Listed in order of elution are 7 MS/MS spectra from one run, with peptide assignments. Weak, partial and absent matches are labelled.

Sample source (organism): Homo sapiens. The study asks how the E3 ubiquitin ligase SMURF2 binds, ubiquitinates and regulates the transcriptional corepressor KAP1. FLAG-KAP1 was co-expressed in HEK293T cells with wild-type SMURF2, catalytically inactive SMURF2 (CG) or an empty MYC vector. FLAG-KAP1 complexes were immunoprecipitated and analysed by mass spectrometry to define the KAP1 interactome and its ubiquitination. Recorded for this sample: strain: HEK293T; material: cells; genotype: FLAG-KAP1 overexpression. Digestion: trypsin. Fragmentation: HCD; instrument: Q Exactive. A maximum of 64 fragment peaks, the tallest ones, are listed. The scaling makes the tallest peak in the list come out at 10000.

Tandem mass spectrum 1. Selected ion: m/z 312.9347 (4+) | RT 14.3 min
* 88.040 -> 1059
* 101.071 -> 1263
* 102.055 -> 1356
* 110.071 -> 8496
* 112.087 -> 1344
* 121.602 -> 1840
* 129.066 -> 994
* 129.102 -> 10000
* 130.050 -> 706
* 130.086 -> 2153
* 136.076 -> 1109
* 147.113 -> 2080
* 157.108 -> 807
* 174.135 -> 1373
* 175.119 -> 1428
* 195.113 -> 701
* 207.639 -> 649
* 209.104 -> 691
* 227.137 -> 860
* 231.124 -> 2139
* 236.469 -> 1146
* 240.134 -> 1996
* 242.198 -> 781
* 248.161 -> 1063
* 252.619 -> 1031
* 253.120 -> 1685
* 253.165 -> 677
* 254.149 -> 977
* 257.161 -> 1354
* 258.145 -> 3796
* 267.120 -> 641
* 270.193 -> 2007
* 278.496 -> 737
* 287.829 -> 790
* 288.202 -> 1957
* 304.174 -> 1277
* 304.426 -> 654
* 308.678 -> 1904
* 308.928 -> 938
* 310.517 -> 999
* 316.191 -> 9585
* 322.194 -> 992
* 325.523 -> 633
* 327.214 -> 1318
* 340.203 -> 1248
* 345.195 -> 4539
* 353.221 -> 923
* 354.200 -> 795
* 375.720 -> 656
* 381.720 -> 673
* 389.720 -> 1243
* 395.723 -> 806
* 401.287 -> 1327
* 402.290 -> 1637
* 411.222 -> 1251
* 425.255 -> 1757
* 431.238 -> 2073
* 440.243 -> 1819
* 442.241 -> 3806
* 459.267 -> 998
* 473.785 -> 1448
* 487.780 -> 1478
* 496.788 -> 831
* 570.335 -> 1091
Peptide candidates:
* RLGDKHAT(-h2o)LQK (0.85)
* other (0.15)
Modified residues: dehydration on T8
Error: -0.1 ppm
Backbone bonds with an ion: 9 of 10
Protein: Transcription intermediary factor 1-beta (TRIM28, Q13263)
Protein's organism: Homo sapiens
Precursor neutral mass: 1247.710 Da
Interpreted peaks: 147.11 [y1 +K], 227.14 [y6+++], 270.19 [b2 +RL], 327.21 [b3 +G], 442.24 [b4 +D], 570.34 [b5 +K], 354.20 [b6++ +H], 236.47 [b6+++], 389.72 [b7++ +A], 431.24 [b8++ +T(-h2o)], 287.83 [b8+++], 487.78 [b9++ +L], 325.52 [b9+++], 129.10 [y1-H2O], 130.09 [y1-NH3], 257.16 [y2-H2O], 258.15 [y2-NH3], 253.17 [b2-NH3], 345.20 [b6-H2O++], 242.20 [a2], 308.68 [precursor-NH3++++], 88.04 [Imm-D], 101.07 [Imm-Q], 110.07 [Imm-H], 112.09 [Imm-R-NH3], 308.93 [precursor-NH3++++ iso1]

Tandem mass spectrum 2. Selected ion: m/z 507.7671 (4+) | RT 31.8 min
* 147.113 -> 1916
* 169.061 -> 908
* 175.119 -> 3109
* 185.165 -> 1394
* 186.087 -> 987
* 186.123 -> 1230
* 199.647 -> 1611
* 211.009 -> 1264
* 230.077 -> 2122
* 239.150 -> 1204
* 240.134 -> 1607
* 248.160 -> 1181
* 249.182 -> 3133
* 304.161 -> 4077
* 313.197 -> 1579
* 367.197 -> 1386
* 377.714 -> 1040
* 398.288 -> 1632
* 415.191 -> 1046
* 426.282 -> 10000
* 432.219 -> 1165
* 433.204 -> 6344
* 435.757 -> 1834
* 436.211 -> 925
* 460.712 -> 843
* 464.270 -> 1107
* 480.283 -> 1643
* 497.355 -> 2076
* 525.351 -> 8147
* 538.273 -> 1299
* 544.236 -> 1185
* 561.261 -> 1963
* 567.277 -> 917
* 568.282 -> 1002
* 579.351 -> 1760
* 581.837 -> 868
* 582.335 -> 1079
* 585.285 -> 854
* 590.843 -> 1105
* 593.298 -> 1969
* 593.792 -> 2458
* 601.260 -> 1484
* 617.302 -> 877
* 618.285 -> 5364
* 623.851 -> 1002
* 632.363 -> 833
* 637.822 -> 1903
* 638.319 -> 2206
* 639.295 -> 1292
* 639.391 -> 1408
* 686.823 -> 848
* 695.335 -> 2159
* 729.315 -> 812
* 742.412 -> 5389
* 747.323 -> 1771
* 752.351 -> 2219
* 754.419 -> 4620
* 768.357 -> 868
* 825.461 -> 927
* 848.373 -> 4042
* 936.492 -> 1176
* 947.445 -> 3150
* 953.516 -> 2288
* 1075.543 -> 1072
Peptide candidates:
* GRVLVNDAQKVTEGQQ(deam)ER (0.80)
* GRVLVNDAQKVTEGQ(deam)QER (0.15)
Positional isomers that this scan does not fully resolve.
Protein: Transcription intermediary factor 1-beta (TRIM28, Q13263)
Protein's organism: Homo sapiens
Precursor neutral mass: 2027.039 Da
Interpreted peaks, assuming the first: 175.12 [y1 +R], 304.16 [y2 +E], 433.20 [y3 +Q(deam)], 561.26 [y4 +Q], 618.29 [y5 +G], 747.32 [y6 +E], 848.37 [y7 +T], 947.45 [y8 +V], 1075.54 [y9 +K], 538.27 [y9++], 637.82 [y11++ +AQ], 695.34 [y12++ +D], 752.35 [y13++ +N], 313.20 [b3 +GRV], 426.28 [b4 +L], 525.35 [b5 +V], 639.39 [b6 +N], 754.42 [b7 +D], 377.71 [b7++], 825.46 [b8 +A], 953.52 [b9 +Q], 590.84 [b11++ +KV], 415.19 [y3-H2O], 544.24 [y4-NH3], 601.26 [y5-NH3], 729.32 [y6-H2O], 593.30 [y10-H2O++], 593.79 [y10-NH3++], 686.82 [y12-NH3++], 936.49 [b9-NH3], 581.84 [b11-H2O++], 582.34 [b11-NH3++], 632.36 [b12-H2O++], 398.29 [a4], 497.36 [a5], 186.09 [GQ internal], 230.08 [ND internal], 638.32 [y11++ iso1]

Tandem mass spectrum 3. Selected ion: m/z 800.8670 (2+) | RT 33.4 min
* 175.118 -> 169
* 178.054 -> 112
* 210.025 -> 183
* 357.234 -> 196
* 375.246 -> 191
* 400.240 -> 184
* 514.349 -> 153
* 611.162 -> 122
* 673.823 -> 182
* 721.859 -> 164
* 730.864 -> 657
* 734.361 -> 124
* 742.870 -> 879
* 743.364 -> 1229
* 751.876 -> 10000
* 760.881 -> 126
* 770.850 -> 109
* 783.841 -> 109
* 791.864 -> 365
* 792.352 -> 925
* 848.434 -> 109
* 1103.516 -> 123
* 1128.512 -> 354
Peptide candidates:
* RSRS(ph)GEGEVSGLMR (0.70)
* other (0.30)
Precursor neutral mass: 1599.719 Da
Interpreted peaks: 175.12 [y1 +R], 848.43 [y8], 400.24 [b3 +RSR], 1103.52 [y11-H3PO4], 673.82 [y13-H3PO4++], 751.88 [precursor-H3PO4++], 791.86 [precursor-H2O++], 792.35 [precursor-NH3++]

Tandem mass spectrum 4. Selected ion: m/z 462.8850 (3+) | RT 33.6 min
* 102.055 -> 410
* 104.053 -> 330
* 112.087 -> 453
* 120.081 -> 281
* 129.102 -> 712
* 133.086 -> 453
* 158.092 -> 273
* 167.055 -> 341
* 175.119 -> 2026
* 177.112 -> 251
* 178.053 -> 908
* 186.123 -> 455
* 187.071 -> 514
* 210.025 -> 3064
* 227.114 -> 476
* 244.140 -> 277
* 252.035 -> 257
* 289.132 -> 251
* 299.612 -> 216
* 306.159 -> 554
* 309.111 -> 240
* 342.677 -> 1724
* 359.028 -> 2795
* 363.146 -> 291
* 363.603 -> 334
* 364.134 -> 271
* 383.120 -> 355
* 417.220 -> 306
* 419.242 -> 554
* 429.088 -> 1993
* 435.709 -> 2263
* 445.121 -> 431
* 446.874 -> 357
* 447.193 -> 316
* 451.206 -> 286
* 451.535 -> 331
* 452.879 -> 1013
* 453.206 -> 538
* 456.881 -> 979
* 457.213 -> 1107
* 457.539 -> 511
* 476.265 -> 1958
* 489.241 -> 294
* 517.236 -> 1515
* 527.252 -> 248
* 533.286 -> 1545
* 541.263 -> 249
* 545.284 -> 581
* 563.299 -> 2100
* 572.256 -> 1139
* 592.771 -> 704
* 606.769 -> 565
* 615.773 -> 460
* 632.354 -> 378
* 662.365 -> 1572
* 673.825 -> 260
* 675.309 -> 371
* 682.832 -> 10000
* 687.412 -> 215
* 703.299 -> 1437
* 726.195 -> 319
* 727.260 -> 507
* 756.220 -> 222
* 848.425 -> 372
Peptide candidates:
* SRSGEGEVSGLMR plus a sodium ion in place of a proton (+21.982 Da), site not determined (0.90)
Protein: Transcription intermediary factor 1-beta (TRIM28, Q13263)
Protein's organism: Homo sapiens
Precursor neutral mass: 1385.633 Da
Interpreted peaks: 175.12 [y1 +R], 306.16 [y2 +M], 419.24 [y3 +L], 476.27 [y4 +G], 563.30 [y5 +S], 662.37 [y6 +V], 435.71 [y8++ +GE(na)], 572.26 [y11++ +SGE], 244.14 [b2 +SR], 517.24 [b5 +SGE], 363.15 [b7++ +GE(na)], 606.77 [b12++], 158.09 [y1-NH3], 289.13 [y2-NH3], 545.28 [y5-H2O], 227.11 [b2-NH3], 447.19 [b9-H2O++], 489.24 [a5], 456.88 [precursor-H2O+++], 457.21 [precursor-NH3+++], 102.06 [Imm-E], 104.05 [Imm-M], 112.09 [Imm-R-NH3]

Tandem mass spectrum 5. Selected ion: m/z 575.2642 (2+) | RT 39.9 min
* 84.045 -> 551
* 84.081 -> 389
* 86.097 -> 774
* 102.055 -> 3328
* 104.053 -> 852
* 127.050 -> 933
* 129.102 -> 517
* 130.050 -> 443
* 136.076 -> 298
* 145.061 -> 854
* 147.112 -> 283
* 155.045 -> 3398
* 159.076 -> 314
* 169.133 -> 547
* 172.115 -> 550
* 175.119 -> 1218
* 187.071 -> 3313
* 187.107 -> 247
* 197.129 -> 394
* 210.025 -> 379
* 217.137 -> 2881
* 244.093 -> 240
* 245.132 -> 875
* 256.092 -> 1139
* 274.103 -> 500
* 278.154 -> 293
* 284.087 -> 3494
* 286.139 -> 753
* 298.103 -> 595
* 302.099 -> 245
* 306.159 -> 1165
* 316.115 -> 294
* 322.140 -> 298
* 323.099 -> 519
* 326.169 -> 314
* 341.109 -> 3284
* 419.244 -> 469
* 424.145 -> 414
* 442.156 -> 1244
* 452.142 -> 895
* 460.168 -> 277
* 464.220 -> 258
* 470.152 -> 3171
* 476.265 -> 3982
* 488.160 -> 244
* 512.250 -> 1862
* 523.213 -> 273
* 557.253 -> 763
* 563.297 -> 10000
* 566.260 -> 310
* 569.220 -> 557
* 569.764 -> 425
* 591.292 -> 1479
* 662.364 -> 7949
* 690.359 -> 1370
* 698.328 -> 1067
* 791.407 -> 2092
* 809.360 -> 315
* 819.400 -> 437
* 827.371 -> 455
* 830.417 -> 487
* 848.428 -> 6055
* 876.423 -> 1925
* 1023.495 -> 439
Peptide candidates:
* S(fo)GEGEVSGLMR (0.45)
* (fo)-SGEGEVSGLMR (0.15)
* other (0.40)
Positional isomers that this scan does not fully resolve.
Precursor neutral mass: 1148.514 Da
Interpreted peaks, assuming the first: 175.12 [y1 +R], 306.16 [y2 +M], 419.24 [y3 +L], 476.27 [y4 +G], 563.30 [y5 +S], 662.36 [y6 +V], 791.41 [y7 +E], 848.43 [y8 +G], 302.10 [b3 +S(fo)GE], 488.16 [b5 +GE], 830.42 [y8-H2O], 155.05 [b2-H2O], 284.09 [b3-H2O], 341.11 [b4-H2O], 470.15 [b5-H2O], 569.22 [b6-H2O], 145.06 [a2], 274.10 [a3], 460.17 [a5], 566.26 [precursor-H2O++], 159.08 [GE-CO internal], 187.07 [GE internal], 187.11 [VS internal], 217.14 [LM-CO internal], 244.09 [GEG internal], 245.13 [LM internal], 286.14 [GEV internal], 298.10 [EGE-H2O internal], 316.12 [EGE internal], 84.05 [Imm-E-H2O], 86.10 [Imm-L/I], 102.06 [Imm-E], 104.05 [Imm-M]

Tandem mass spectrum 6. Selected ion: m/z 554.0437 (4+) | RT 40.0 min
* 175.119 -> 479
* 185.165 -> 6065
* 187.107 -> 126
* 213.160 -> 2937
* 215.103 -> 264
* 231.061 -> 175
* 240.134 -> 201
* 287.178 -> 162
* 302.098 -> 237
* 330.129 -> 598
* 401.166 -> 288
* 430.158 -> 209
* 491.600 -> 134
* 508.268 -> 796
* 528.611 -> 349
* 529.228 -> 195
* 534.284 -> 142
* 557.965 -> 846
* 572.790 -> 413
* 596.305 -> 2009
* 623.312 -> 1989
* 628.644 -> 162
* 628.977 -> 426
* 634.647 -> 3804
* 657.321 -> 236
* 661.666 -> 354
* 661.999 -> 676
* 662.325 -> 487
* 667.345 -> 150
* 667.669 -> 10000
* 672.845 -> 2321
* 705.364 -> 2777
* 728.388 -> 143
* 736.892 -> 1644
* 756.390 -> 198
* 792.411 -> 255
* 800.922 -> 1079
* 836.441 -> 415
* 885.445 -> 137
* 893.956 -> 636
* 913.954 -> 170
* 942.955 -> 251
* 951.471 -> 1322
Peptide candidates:
* VLVN(deam)DAQKVTEGQQERLER (0.98)
Modified residues: deamidation on N4
Error: +0.4 ppm
Backbone bonds with an ion: 14 of 18
Protein: Transcription intermediary factor 1-beta (TRIM28, Q13263)
Protein's organism: Homo sapiens
Precursor neutral mass: 2212.146 Da
Interpreted peaks: 175.12 [y1 +R], 287.18 [y4++ +RLE], 508.27 [y8++], 572.79 [y9++ +E], 623.31 [y10++ +T], 672.85 [y11++ +V], 736.89 [y12++ +K], 491.60 [y12+++], 800.92 [y13++ +Q], 534.28 [y13+++], 836.44 [y14++ +A], 557.97 [y14+++], 893.96 [y15++ +D], 596.31 [y15+++], 951.47 [y16++ +N(deam)], 634.65 [y16+++], 667.67 [y17+++ +V], 705.36 [y18+++ +L], 213.16 [b2 +VL], 756.39 [b14++], 728.39 [y12-NH3++], 792.41 [y13-NH3++], 885.45 [y15-NH3++], 942.96 [y16-NH3++], 185.17 [a2], 187.11 [VN(deam)-CO internal], 215.10 [VN(deam) internal], 231.06 [N(deam)D internal], 302.10 [N(deam)DA internal], 330.13 [VN(deam)D internal], 401.17 [VN(deam)DA internal], 430.16 [N(deam)DAQ internal]

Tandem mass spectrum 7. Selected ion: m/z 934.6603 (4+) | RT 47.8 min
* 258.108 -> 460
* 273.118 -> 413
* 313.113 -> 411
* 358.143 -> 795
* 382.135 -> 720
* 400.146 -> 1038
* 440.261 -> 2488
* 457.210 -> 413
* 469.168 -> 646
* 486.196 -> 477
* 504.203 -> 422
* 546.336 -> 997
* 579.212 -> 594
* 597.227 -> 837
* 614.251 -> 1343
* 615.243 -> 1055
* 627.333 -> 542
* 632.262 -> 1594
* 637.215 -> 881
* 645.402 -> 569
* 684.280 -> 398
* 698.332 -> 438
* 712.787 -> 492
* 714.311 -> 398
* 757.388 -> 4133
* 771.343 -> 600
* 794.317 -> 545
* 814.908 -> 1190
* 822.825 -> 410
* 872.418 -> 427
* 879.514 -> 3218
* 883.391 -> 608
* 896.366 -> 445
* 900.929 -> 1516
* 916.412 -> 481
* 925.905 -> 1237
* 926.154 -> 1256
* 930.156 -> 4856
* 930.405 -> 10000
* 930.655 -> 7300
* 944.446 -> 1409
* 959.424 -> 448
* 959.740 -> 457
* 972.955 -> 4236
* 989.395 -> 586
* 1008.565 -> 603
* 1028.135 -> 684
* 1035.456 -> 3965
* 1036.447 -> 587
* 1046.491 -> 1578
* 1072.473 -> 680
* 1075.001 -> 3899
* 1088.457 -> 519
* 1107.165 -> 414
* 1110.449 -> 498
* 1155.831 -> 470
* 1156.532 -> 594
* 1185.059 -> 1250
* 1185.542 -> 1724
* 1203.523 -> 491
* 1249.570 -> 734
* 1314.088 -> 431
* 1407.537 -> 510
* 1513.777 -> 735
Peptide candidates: no confident match
Precursor neutral mass: 3734.612 Da